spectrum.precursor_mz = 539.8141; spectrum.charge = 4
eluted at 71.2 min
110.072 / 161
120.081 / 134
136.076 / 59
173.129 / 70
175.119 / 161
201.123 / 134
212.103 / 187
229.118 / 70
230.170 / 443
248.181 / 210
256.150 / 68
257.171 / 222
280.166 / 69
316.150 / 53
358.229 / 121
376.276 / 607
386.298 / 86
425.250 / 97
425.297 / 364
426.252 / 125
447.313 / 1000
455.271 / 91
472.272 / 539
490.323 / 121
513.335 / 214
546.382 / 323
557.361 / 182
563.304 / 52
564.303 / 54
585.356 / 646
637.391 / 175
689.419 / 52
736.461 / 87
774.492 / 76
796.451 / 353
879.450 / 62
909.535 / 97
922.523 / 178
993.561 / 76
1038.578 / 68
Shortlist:
1. [TMT6plex]-QNLPNLEGSSIDIVAK[TMT6plex], 99%
Modified residues: a TMT 6/10/11-plex tag on the N-terminus and a TMT 6/10/11-plex tag on K16
Elemental formula: C89[13C]8H164N22[15N]2O30
Calculated monoisotopic mass: 2155.2254 Da
Error: +0.9 ppm
Bonds covered: 10 of 15
Source protein: Transketolase (Synpcc7942_0538, Q31QU9)
Position in protein: 527-542
Protein's organism: Synechococcus elongatus
Observed mass: 2155.227 Da
Order taken from the database: P4-N5, G8-I11, D12-I13
Ion assignments:
110.072 / 161 (?)
120.081 / 134 (?)
136.076 / 59 (?)
173.129 / 70 (int. SI-CO)
175.119 / 161 (?)
201.123 / 134 (int. SI)
212.103 / 187 (int. PN)
229.118 / 70 (int. ID)
230.170 / 443 (cleaved tag)
248.181 / 210 (?)
256.150 / 68 (?)
257.171 / 222 (?)
280.166 / 69 (?)
316.150 / 53 (int. SID)
358.229 / 121 (b1)
376.276 / 607 (y1)
386.298 / 86 (?)
425.250 / 97 (?)
425.297 / 364 (?)
426.252 / 125 (?)
447.313 / 1000 (y2)
455.271 / 91 (?)
472.272 / 539 (b2)
490.323 / 121 (?)
513.335 / 214 (?)
546.382 / 323 (y3)
557.361 / 182 (a3)
563.304 / 52 (?)
564.303 / 54 (?)
585.356 / 646 (b3)
637.391 / 175 (?)
689.419 / 52 (?)
736.461 / 87 (?)
774.492 / 76 (y5)
796.451 / 353 (b5)
879.450 / 62 (?)
909.535 / 97 (b6)
922.523 / 178 (?)
993.561 / 76 (?)
1038.578 / 68 (b7)
Likely also present: [TMT6plex]-FLFVADAIHK[TMT6plex] (3+), giving b2 490.323, y2 513.335, b3 637.391, b4 736.461, b6 922.523, b7 993.561

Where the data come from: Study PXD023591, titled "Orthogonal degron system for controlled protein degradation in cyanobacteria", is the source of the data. The sample is from Synechococcus elongatus PCC 7942 = FACHB-805. Sample details: strain: PCC 7942; method: TMT labelling, nanoLC-MS/MS Q Exactive HF-X, HCD DDA; mixed conditions: uninduced, 2 h induced, 4 h induced degron system (3 replicates each). Protein cleavage by trypsin.